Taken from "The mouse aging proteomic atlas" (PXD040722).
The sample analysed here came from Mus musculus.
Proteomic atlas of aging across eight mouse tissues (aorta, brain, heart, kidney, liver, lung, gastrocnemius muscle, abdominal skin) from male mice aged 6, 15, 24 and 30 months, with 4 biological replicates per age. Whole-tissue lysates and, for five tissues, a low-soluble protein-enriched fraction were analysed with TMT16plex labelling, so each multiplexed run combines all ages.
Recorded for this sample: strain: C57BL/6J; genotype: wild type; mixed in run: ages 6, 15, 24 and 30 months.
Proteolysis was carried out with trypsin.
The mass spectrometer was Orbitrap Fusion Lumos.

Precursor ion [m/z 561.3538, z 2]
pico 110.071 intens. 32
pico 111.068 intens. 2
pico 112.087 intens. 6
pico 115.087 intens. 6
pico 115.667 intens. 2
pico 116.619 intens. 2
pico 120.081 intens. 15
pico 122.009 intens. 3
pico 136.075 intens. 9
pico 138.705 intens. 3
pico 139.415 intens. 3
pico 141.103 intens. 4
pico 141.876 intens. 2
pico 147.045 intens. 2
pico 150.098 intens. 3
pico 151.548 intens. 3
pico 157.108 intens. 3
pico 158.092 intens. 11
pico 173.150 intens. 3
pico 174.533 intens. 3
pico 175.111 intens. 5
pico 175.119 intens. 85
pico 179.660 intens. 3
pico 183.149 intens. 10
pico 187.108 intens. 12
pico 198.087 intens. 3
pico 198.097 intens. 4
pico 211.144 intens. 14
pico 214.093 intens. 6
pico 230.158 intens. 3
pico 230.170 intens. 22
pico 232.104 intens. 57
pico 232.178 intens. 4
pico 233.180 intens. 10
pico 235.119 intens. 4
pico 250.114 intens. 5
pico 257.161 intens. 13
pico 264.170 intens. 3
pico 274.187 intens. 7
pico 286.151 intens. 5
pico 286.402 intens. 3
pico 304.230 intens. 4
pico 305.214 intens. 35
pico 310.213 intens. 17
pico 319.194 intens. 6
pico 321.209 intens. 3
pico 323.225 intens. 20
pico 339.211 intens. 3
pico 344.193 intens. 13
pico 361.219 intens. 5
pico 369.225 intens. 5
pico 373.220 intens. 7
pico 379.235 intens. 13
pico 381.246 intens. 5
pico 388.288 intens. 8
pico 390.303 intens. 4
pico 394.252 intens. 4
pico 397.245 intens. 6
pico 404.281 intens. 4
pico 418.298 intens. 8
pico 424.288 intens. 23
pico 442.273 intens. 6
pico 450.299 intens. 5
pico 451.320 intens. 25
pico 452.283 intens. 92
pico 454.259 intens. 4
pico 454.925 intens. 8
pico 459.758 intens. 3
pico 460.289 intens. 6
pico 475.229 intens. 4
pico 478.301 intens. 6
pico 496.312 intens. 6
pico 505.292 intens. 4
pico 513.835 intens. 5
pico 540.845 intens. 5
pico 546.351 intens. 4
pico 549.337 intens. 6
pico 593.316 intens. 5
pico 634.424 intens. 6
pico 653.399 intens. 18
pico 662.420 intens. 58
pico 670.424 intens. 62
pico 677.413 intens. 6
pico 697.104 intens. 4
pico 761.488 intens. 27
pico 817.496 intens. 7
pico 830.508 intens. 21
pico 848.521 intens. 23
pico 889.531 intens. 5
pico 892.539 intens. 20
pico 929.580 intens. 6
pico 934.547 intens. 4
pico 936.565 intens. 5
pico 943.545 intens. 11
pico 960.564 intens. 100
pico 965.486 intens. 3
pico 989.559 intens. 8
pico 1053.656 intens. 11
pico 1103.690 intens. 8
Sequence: [TMTpro]-FPLVSVR
Estimated probability: 0.99
PTMs: a TMTpro tag on the N-terminus; Elemental formula: C47[13C]7H89N11[15N]2O12; Theoretical neutral mass: 1120.6929 Da; Cleavages seen: 6 of 6; Protein: FAD synthase (Flad1, Q8R123); Location: 148-154; Taxon: Mus musculus
What each peak is: b1+ (452.283) | y1+ (175.119) | y6+ (670.424) | b3+ (662.420) | intact tag (305.214) | b4+ (761.488) | a1+ (424.288) | b5+ (848.521) | b5-H2O+ (830.508) | y6-NH3+ (653.399) | internal-PLV (310.213) | imm. F (120.081) | internal-PL (211.144) | y3-NH3+ (344.193) | y2-NH3+ (257.161) | internal-VS (187.108) | y1-NH3+ (158.092) | internal-PL-CO (183.149) | y2+ (274.187) | y4-H2O+ (442.273) | b6-H2O+ (929.580) | a3+ (634.424) | b2+ (549.337) | internal-PLVS (397.245) | internal-PLVSV (496.312) | y4+ (460.289) | imm. R-NH3 (112.087) | y3+ (361.219) | y1-H2O+ (157.108)